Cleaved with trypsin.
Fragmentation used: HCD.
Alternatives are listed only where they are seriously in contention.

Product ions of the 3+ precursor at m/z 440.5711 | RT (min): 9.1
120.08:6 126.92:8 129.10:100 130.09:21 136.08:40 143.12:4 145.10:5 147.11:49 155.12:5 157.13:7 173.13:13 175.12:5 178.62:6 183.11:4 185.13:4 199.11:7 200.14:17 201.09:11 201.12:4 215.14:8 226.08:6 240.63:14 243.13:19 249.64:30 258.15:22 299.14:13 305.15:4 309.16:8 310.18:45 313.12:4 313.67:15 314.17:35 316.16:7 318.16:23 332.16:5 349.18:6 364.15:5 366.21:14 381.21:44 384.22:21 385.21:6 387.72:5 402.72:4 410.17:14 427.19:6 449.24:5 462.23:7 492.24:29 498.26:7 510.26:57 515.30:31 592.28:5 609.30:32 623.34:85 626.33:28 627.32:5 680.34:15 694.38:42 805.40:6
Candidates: {"KAPSNQALEAYK": 0.99}
Mods: none
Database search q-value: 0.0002
Observed mass: 1318.691 Da
Order not shown by the fragments: K1-A2, P3-S4
Fragment assignments:
129.10	y1-H2O
623.34	y5
510.26	y4
147.11	y1
310.18	y2
381.21	y3
694.38	y6
136.08	imm(Y)
314.17	internal ALE
609.30	b6-NH3
249.64	b5++
492.24	y4-H2O
626.33	b6
130.09	y1-NH3
384.22	b4
243.13	internal LE
200.14	b2
680.34	b7-NH3
313.67	b6++
366.21	b4-H2O
240.63	b5-H2O++
299.14	internal PSN
201.09	internal EA
215.14	internal LE-CO
498.26	b5
157.13	internal AL-CO
427.19	internal PSNQ
349.18	b7++
385.21	internal ALEA
805.40	y7-NH3
364.15	internal EAY
183.11	b2-NH3
402.72	y7-H2O++
305.15	b6-NH3++
185.13	internal AL